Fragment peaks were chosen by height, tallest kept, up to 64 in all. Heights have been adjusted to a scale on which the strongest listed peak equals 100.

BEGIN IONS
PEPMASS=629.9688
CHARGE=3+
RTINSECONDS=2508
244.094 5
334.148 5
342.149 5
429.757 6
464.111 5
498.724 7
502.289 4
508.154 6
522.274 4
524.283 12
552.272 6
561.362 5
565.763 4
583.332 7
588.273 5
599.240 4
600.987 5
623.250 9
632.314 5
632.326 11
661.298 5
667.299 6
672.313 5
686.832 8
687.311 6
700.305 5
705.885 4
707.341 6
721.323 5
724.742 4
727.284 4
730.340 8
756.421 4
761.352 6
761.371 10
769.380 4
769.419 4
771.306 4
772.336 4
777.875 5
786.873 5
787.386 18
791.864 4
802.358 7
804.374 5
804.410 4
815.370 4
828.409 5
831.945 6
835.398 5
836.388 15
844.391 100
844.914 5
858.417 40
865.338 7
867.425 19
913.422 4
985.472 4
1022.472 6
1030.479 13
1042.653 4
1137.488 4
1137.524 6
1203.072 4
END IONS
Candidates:
* SLDISHVDYPENEEIK (prob. 0.99)
Mods: none; Chemical formula: C82H126N20O31; Theoretical neutral mass: 1886.8898 Da; Intensity explained: 45%; Backbone bonds with an ion: 8 of 15; Observed mass: 1886.885 Da; Specificity: one end was not made by the enzyme; Stretches of unproven order: S1-L2, H6-D8, N12-K16
Fragment assignments:
632.326,y5
761.371,y6
858.417,y7
686.832,y11²⁺
730.340,y12²⁺
786.873,y13²⁺
844.391,y14²⁺
867.425,b8
1030.479,b9
721.323,y12-H2O²⁺
777.875,y13-H2O²⁺
835.398,y14-H2O²⁺
244.094,int. EN

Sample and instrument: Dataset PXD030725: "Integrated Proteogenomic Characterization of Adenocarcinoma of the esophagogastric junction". In terms of species, the sample is from Homo sapiens. Peptides were produced with trypsin as the protease. Instrument used: autoflex.